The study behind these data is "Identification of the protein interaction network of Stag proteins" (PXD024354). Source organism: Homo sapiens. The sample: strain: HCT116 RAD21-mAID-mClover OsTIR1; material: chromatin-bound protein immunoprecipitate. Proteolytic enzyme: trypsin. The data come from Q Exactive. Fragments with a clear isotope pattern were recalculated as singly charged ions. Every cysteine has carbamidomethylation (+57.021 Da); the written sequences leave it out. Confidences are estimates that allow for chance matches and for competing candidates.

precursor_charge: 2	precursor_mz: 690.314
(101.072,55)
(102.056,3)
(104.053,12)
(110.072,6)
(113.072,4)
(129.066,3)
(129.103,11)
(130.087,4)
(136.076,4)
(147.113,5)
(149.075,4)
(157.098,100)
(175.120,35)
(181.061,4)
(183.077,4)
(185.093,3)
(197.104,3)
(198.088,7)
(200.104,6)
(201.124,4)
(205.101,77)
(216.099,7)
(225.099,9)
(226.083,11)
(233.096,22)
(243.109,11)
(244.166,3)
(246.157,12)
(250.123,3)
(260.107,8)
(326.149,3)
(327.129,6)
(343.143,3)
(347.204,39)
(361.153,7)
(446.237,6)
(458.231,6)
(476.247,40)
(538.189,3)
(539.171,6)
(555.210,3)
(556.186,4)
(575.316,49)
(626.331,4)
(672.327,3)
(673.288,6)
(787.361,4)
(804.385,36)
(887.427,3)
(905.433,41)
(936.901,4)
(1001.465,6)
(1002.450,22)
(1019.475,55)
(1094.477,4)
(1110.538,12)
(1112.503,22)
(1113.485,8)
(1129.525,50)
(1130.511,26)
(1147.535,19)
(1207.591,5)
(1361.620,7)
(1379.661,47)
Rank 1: TMQNTNDVETAR (99%)
Chemical formula: C53H90N18O23S
Explained intensity: 65%
Cleavages seen: 9 of 11
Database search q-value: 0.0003
Observed mass: 1378.613 Da
Peak identities:
immonium Q 101.072
immonium E 102.056
immonium M 104.053
y1 175.120
int(NT-H2O) 198.088
a2 205.101
int(NT) 216.099
b2 233.096
int(QN) 243.109
y2 246.157
int(MQ) 260.107
b3-H2O 343.143
y3 347.204
b3 361.153
y4 476.247
y5 575.316
y6-H2O 672.327
y7-NH3 787.361
y7 804.385
y8-H2O 887.427
y8 905.433
y9-H2O 1001.465
y9-NH3 1002.450
y9 1019.475
y10-H2O 1129.525
y10-NH3 1130.511
y10 1147.535